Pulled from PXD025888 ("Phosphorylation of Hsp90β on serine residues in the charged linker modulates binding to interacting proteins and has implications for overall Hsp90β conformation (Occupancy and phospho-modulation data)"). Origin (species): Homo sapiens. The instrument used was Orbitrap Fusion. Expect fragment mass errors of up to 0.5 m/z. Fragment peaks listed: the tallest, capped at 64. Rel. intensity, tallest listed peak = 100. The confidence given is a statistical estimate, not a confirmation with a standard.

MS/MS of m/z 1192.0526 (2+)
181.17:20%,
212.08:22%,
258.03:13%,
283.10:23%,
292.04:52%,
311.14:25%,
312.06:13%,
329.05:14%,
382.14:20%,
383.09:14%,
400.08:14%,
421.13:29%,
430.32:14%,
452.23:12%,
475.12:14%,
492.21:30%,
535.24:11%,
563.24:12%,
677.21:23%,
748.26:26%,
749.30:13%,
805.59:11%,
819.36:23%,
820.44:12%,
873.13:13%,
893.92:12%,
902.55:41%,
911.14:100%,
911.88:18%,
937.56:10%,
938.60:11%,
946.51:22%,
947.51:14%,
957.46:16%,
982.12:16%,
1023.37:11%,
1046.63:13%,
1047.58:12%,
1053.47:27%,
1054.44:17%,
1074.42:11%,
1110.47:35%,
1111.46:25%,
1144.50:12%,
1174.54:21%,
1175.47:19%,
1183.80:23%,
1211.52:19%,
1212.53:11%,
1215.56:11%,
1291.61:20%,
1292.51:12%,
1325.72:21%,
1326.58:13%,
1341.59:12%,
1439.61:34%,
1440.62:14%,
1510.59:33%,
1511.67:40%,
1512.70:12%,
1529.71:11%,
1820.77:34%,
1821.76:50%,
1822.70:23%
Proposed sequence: YQEAAPNVANNTGPHAASC(+57.02)FGAK(+8.01)
Confidence in the match: 99%
Other candidates: none in contention
Mods: carbamidomethylation on C19 and a heavy SILAC label on K23
Molecular formula: C95[13C]6H151N29[15N]2O34S
Share of listed intensity explained: 56%
Bonds covered: 16 of 22
Protein match: Catenin delta-1 (CTNND1, O60716)
Organism: Homo sapiens
Order taken from the database: Y1-Q2, P6-N7, P14-H15, S18-C19, G21-K23
Assigned peaks:
m/z 911.14: y18++
m/z 292.04: b2+
m/z 1110.47: y11+
m/z 1820.77: y18+
m/z 1439.61: y14+
m/z 1510.59: y15+
m/z 492.21: b4+
m/z 421.13: b3+
m/z 1053.47: y10+
m/z 748.26: y7+
m/z 1111.46: y11+ isotope
m/z 819.36: y8+
m/z 283.10: y3+
m/z 677.21: y6+
m/z 946.51: y19++
m/z 1325.72: y13+
m/z 1211.52: y12+
m/z 1054.44: y10+ isotope
m/z 982.12: y20++
m/z 1440.62: y14+ isotope
m/z 430.32: y4+
m/z 475.12: b4-NH3+
m/z 1046.63: y21++
m/z 749.30: y7+ isotope
m/z 1326.58: y13+ isotope
m/z 820.44: y8+ isotope
m/z 563.24: b5+
m/z 1144.50: a11+
m/z 1212.53: y12+ isotope
m/z 535.24: a5+
m/z 805.59: y16++
m/z 937.56: y19-H2O++